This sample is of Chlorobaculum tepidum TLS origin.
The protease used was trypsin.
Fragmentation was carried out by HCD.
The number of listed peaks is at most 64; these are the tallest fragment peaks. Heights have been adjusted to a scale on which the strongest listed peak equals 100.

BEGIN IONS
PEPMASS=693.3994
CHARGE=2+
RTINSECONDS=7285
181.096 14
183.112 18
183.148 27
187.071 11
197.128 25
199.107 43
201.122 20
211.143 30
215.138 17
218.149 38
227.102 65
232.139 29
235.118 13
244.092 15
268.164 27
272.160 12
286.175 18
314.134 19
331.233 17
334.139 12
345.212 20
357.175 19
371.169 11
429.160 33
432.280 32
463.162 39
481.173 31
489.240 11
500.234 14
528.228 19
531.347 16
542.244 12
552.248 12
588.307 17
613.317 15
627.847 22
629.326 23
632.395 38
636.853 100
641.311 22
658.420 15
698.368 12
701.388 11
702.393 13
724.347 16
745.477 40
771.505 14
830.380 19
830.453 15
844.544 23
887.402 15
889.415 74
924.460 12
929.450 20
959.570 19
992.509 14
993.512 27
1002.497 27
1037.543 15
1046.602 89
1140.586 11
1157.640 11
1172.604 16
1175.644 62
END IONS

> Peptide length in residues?
Peptide length = 13 residues.

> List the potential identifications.
LPESDVLTVTIAK
ID confidence: near certain, 99%
Alternative assignments: none close

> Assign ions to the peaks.
y12²⁺ = 636.853, y10 = 1046.602, int PE = 227.102, y11 = 1175.644, int PE-CO = 199.107, y7 = 745.477, y2 = 218.149, y6 = 632.395, int PESD = 429.160, y4 = 432.280, b2 = 211.143, a2 = 183.148, y8 = 844.544, y12-H2O²⁺ = 627.847, b6 = 641.311, y2-NH3 = 201.122, int PESDV = 528.228, y9 = 959.570, int PES = 314.134, y3 = 331.233, y5 = 531.347, a6 = 613.317, b10-H2O = 1037.543, b5 = 542.244, y11-H2O = 1157.640
Another precursor seems to contribute: ITAVLPYYGYAR, charge 2, m/z 693.87; its peaks: b2 = 215.138, b3 = 286.175, y7 = 889.415, y8 = 1002.497, y10 = 1172.604